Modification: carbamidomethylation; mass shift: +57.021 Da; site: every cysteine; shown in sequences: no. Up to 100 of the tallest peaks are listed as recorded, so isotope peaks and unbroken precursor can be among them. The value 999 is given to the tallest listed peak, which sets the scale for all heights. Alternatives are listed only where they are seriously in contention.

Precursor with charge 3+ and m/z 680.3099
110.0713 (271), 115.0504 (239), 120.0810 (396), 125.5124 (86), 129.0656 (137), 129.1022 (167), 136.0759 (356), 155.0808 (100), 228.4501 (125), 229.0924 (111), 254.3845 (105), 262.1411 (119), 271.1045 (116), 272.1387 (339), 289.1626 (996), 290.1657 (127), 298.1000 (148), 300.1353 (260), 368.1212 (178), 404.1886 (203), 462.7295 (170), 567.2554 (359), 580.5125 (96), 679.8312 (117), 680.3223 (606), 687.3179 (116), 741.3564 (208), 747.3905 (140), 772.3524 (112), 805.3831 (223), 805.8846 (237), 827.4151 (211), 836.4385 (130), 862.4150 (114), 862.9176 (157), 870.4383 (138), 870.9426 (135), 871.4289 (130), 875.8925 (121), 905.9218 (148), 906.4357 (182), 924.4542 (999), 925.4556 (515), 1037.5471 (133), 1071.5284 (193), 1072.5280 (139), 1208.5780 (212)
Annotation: 110.07 = imm H; 115.05 = b2; 120.08 = imm F; 129.07 = internal-GA; 136.08 = imm Y; 229.09 = b3; 272.14 = y2-NH3; 289.16 = y2; 290.17 = y2 isotope; 298.10 = internal-CH; 404.19 = y3; 462.73 = y7++; 567.26 = y4; 741.36 = y11++; 805.38 = y13++; 805.88 = y13++ isotope; 827.42 = y6; 862.42 = y14++; 862.92 = y14++ isotope; 875.89 = b16++; 905.92 = y15++; 924.45 = y7; 925.46 = y7 isotope; 1071.53 = y8; 1072.53 = y8 isotope; 1208.58 = y9
Top candidate: GGNSNGALCHFPFLYN(+0.98)NR
Chance of being right: 98%
Formula: C89H127N27O27S
Precursor error: -1.8 ppm
Matched intensity: 69%
Protein match: Fibronectin (Fn1, A0A096P6L8)
Position in protein: 412-429
Taxon: Rattus norvegicus

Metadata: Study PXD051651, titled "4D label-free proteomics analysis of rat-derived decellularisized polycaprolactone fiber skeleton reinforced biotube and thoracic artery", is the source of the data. Material from Rattus norvegicus was analysed. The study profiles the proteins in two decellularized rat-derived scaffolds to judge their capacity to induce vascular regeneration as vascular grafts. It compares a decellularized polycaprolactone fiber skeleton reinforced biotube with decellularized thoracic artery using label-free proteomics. Sample details: material: decellularized polycaprolactone fiber reinforced biotube. Digestion was done with trypsin. How were the spectra acquired? On Orbitrap Fusion, using HCD.